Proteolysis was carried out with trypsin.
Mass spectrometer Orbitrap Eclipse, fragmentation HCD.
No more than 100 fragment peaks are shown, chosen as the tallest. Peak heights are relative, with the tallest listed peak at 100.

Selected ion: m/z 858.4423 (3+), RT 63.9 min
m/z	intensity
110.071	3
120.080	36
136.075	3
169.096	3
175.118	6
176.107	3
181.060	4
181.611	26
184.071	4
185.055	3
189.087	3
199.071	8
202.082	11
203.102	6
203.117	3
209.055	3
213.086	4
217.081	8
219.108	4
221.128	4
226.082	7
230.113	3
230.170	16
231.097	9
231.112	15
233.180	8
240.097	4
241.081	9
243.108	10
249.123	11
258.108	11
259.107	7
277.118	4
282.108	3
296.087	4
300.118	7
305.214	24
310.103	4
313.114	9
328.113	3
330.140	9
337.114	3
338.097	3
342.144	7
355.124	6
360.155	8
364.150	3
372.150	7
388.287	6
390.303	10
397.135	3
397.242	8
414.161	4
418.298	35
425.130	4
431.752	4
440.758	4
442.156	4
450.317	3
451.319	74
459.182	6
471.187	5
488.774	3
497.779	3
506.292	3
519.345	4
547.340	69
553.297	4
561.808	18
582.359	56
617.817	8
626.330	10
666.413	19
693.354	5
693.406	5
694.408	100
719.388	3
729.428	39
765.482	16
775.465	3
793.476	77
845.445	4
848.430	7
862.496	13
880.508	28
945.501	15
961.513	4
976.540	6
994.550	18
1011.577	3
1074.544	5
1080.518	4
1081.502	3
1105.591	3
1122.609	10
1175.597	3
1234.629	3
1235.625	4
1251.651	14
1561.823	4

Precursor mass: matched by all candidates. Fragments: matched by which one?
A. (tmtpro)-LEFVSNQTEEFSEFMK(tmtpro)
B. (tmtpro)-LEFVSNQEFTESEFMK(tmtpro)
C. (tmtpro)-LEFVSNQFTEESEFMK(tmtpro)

Answer: B, (tmtpro)-LEFVSNQEFTESEFMK(tmtpro).

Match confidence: confident, 99%
Assignments: immonium F (120.080), int(SN-H2O) (184.071), int(ES-CO) (189.087), int(ES-H2O) (199.071), int(SN) (202.082), int(TE-CO) (203.102), int(TE-H2O) (213.086), int(ES) (217.081), int(FT-CO) (221.128), int(QE-CO) (230.113), int(TE) (231.097), int(FT-H2O) (231.112), int(QE-H2O) (240.097), int(NQ) (243.108), int(FT) (249.123), int(QE) (258.108), int(EF-H2O) (259.107), int(EF) (277.118), whole tag (305.214), int(SNQ) (330.140), int(SEF) (364.150), int(NQE) (372.150), a1 (390.303), b1 (418.298), y1 (451.319), int(SNQE) (459.182), a2 (519.345), b2 (547.340), y2 (582.359), a3 (666.413), b3 (694.408), y3 (729.428), a4 (765.482), b4-H2O (775.465), b4 (793.476), b5-H2O (862.496), b5 (880.508), y5 (945.501), b6-H2O (976.540), b6 (994.550), y6 (1074.544), b7-NH3 (1105.591), b7 (1122.609), y7 (1175.597), b8-NH3 (1234.629), b8-NH3 isotope (1235.625), b8 (1251.651)